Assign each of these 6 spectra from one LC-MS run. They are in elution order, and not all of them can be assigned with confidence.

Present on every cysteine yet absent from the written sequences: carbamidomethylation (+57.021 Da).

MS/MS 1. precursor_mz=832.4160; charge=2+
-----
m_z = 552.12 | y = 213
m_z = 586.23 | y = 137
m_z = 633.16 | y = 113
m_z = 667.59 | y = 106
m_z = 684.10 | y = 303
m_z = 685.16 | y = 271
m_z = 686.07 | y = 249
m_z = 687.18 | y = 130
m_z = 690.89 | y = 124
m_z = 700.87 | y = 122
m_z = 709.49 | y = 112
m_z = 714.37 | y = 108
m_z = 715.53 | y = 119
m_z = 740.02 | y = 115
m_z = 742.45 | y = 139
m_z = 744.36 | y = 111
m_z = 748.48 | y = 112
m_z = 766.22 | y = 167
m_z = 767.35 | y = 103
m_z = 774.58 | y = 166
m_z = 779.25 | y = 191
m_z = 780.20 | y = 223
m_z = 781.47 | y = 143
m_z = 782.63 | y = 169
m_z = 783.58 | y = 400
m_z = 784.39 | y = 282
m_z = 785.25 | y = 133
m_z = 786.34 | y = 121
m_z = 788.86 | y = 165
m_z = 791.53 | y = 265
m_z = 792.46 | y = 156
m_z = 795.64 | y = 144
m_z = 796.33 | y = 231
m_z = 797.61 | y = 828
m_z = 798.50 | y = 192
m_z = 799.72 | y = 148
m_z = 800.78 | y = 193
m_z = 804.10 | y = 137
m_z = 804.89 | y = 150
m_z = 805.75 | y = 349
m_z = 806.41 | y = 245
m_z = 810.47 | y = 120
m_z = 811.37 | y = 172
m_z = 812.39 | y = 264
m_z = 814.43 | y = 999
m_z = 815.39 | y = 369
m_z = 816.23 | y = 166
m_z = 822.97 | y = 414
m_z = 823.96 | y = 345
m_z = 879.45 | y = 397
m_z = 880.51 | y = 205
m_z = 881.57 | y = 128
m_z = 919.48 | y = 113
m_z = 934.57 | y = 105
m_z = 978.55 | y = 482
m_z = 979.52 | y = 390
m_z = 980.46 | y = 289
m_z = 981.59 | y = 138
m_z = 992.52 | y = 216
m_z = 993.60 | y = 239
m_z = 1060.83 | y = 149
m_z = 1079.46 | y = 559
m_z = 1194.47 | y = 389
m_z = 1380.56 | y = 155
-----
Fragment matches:
822.97,p-H2O++
879.45,y7
880.51,y7 isotope
978.55,b10-H2O
992.52,y8
Interpretation: APATTTQLPDDYLEK with an M+1 precursor
Conf.: favoured
Could also be: none

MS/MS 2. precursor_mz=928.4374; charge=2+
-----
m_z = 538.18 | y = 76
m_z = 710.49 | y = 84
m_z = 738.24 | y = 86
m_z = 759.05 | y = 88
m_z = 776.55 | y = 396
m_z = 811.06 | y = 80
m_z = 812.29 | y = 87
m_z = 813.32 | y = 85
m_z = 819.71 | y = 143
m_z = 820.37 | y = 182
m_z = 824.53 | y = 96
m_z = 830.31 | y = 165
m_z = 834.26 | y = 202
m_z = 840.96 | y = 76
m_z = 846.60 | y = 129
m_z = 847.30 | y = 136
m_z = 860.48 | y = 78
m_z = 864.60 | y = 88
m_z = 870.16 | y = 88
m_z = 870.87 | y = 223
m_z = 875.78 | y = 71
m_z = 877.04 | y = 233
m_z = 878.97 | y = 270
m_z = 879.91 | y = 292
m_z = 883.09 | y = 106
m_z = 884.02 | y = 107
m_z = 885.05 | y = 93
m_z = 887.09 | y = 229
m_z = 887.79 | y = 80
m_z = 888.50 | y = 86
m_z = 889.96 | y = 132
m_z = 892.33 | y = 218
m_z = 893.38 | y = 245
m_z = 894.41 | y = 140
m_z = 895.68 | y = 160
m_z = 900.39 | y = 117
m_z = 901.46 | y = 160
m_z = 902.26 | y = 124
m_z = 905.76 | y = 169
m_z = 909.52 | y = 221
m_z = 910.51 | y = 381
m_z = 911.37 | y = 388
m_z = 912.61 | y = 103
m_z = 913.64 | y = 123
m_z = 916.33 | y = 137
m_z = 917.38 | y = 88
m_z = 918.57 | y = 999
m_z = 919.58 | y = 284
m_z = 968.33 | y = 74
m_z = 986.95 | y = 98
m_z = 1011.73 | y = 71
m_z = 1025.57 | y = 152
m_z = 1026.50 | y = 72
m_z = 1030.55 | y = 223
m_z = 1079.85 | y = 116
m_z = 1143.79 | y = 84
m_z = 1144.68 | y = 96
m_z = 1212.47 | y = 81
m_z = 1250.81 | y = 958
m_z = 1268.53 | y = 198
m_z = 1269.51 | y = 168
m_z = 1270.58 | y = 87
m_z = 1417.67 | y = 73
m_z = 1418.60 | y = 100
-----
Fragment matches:
776.55,y15++
811.06,y16-H2O++
812.29,b8-H2O
830.31,b8
893.38,y8-H2O
911.37,y8
916.33,a10
918.57,p-H2O++
968.33,y9
1025.57,y10
1026.50,y10 isotope
1268.53,y12
1269.51,y12 isotope
1417.67,b15
Interpretation: SESPSVGWGGPGGYVYQK with an M+1 precursor
Conf.: probable
Could also be: none
Stretches of unproven order: S1-S3, P4-V6, G7-W8, P11-V15, Y16-K18

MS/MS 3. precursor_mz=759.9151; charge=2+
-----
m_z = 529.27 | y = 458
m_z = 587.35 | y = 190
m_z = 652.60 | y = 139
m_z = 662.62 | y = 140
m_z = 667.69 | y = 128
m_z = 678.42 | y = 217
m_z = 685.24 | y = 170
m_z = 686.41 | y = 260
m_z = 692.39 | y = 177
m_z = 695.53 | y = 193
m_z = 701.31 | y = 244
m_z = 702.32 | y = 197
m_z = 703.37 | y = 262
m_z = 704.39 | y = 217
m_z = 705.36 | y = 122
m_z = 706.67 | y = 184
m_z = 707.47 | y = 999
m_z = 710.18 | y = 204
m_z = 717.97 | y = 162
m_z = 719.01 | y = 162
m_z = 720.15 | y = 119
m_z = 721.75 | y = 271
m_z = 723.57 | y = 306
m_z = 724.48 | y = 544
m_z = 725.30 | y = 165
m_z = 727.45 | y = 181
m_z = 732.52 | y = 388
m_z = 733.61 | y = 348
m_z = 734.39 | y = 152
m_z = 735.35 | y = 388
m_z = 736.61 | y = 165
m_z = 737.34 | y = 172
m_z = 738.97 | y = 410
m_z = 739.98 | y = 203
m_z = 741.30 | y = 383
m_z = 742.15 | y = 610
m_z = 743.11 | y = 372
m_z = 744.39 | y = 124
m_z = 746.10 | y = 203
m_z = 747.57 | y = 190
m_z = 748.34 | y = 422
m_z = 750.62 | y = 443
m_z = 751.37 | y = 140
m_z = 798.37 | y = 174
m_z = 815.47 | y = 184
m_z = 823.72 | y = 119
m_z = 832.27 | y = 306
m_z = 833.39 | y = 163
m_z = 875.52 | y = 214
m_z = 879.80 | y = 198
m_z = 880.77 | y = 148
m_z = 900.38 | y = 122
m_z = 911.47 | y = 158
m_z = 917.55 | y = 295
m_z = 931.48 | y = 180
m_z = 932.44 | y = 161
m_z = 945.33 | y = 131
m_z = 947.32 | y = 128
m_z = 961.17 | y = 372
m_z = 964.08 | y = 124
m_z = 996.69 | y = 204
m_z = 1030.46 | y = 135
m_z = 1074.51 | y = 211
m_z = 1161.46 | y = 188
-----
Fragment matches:
685.24,y6
750.62,p-H2O++
798.37,y7
815.47,b8-H2O
911.47,y8
1074.51,y9
Interpretation: ESGAVYLIDNPIVK with an M+1 precursor
Conf.: favoured
Could also be: none

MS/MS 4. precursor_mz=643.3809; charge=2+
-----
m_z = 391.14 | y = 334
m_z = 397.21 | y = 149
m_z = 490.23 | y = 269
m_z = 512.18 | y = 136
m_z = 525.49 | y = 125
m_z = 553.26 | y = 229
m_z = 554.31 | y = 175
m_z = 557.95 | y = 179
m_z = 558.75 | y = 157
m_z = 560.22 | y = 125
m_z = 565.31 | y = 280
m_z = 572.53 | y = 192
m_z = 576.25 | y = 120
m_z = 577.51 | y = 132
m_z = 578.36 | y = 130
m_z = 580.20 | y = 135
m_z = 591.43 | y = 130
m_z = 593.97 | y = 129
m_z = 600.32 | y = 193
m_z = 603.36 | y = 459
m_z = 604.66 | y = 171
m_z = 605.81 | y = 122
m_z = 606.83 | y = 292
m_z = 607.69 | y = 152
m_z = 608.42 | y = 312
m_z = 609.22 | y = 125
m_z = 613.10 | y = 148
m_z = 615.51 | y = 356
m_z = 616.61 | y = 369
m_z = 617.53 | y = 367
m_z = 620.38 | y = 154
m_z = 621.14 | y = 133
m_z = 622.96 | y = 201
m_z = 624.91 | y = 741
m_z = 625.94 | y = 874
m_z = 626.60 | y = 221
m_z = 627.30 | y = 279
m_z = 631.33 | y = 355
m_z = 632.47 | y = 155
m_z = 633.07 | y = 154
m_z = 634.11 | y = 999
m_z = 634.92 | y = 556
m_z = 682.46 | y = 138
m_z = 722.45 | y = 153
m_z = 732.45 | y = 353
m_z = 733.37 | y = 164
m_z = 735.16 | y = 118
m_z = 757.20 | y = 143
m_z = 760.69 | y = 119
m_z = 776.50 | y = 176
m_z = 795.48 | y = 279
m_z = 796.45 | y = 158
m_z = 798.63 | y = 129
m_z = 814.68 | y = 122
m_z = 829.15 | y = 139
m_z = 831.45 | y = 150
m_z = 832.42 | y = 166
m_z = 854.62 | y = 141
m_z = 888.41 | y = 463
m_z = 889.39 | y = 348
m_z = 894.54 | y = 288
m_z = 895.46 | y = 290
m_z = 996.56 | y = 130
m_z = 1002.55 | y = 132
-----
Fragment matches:
391.14,y3
397.21,b4
490.23,y4
553.26,b6
557.95,y10++
603.36,y5
634.11,p-H2O++
682.46,b7
732.45,y6
733.37,y6 isotope
795.48,b8
796.45,b8 isotope
831.45,y7
888.41,y8
894.54,b9
Interpretation: GLLLGVELVTDR with an M+1 precursor
Conf.: secure
Could also be: none
Stretches of unproven order: G1-L2, T10-R12

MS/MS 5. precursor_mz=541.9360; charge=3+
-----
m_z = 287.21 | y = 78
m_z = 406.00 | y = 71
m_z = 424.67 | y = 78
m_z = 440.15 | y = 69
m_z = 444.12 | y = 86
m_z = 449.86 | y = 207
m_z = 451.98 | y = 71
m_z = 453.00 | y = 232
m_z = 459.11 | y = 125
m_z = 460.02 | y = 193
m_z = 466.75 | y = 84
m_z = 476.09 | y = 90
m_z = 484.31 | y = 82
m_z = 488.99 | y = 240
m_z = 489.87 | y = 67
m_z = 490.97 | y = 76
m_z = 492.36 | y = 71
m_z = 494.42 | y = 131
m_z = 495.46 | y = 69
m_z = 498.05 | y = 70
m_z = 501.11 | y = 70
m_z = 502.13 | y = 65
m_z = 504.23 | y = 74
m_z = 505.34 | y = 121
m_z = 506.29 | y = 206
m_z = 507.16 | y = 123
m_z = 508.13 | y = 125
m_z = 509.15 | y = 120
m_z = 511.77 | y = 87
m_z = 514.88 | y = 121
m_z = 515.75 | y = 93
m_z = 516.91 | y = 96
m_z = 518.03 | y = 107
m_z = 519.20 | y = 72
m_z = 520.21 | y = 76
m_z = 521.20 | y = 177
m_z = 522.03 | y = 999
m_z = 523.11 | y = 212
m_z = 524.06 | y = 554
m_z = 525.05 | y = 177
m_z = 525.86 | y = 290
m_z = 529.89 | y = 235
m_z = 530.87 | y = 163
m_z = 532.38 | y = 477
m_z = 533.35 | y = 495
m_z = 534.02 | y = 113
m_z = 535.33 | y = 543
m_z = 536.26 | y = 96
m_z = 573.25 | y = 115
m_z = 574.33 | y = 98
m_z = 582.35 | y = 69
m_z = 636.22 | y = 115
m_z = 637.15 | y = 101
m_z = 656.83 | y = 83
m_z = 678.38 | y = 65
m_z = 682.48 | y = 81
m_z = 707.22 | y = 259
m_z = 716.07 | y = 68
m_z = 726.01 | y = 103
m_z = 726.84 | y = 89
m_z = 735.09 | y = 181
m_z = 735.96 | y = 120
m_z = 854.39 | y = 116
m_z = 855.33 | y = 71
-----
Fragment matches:
494.42,b10++
508.13,y4
535.33,b6
536.26,b6 isotope
636.22,y5
682.48,b7
707.22,y6
735.09,y13++
854.39,y7
855.33,y7 isotope
Interpretation: GPPALVFSFAQMDDK with an M+1 precursor
Conf.: favoured
Could also be: none

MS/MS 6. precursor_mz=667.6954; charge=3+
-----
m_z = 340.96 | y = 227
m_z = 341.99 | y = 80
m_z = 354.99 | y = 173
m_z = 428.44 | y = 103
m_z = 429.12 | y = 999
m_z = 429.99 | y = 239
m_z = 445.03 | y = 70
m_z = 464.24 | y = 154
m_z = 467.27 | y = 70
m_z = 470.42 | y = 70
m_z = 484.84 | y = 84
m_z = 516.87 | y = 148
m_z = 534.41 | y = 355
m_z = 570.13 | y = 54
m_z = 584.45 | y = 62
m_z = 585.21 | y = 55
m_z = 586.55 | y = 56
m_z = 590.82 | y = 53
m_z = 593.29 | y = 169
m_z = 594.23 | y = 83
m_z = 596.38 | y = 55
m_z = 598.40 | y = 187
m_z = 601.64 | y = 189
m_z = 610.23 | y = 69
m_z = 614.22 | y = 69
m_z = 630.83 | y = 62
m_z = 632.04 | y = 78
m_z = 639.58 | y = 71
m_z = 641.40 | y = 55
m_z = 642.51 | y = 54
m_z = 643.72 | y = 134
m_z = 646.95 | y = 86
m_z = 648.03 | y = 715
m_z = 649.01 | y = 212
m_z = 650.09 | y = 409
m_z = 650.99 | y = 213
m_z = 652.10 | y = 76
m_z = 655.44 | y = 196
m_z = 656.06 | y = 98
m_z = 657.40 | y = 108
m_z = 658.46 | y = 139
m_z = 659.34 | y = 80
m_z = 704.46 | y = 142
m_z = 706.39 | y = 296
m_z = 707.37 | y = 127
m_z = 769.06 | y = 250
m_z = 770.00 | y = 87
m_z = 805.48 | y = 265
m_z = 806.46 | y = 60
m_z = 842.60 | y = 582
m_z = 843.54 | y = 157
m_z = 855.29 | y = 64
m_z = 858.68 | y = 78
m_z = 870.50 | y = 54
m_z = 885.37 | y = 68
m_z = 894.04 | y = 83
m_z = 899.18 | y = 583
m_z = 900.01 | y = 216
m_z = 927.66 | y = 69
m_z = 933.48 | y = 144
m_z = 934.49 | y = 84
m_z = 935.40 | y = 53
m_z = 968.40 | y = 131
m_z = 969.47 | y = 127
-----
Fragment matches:
464.24,y4
467.27,y8++
484.84,b9++
516.87,y9++
534.41,b10++
593.29,y5
598.40,b11++
648.03,b12++
704.46,b13++
706.39,y6
707.37,y6 isotope
769.06,b14++
805.48,y7
806.46,y7 isotope
842.60,b15++
855.29,b8
894.04,y16++
899.18,b16++
927.66,b17++
933.48,y8
934.49,y8 isotope
968.40,b9
Interpretation: VNAPTEDQIVQVLEFIGK with an M+1 precursor
Conf.: probable
Could also be: none
Stretches of unproven order: V1-N2, A3-Q8

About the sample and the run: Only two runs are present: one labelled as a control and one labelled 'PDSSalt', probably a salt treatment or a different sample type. The protein sample was treated with trypsin for digestion. Spectra were acquired by CID fragmentation. Expect fragment mass errors of up to 0.5 m/z.